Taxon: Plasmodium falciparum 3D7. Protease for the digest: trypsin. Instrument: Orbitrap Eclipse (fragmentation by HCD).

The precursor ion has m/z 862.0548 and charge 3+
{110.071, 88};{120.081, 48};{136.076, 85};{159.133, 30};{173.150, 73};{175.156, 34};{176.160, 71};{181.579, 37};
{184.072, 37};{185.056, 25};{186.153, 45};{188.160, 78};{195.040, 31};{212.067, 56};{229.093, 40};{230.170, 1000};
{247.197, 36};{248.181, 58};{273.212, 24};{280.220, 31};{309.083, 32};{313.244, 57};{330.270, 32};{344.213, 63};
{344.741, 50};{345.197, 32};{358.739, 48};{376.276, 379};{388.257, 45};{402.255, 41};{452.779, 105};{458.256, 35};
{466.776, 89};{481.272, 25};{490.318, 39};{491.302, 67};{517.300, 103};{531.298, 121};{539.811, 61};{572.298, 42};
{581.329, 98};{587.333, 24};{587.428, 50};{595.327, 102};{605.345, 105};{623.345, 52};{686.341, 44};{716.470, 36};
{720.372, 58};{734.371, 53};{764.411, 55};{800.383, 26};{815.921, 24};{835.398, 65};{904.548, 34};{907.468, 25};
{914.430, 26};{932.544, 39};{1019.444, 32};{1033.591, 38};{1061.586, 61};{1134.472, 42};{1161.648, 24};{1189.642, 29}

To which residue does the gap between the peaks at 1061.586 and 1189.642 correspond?
The spacing comes out at 128.056. That corresponds to glutamine (Q), residue mass 128.059.

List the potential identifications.
(tmt)-K(tmt)ESEEQYDS(ph)DDDNDK(tmt) (confident)

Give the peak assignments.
[(136.076, "immonium Y"), (230.170, "intact tag"), (358.739, "b2²⁺"), (376.276, "y1"), (402.255, "b3²⁺"), (466.776, "b4²⁺"), (491.302, "y2"), (531.298, "b5²⁺"), (587.333, "y3-H2O"), (587.428, "b1"), (595.327, "b6²⁺"), (605.345, "y3"), (716.470, "b2"), (720.372, "y4"), (734.371, "b8²⁺"), (835.398, "y5"), (904.548, "a4"), (932.544, "b4"), (1019.444, "y7-H3PO4"), (1033.591, "a5"), (1061.586, "b5"), (1134.472, "y8-H3PO4"), (1161.648, "a6"), (1189.642, "b6")]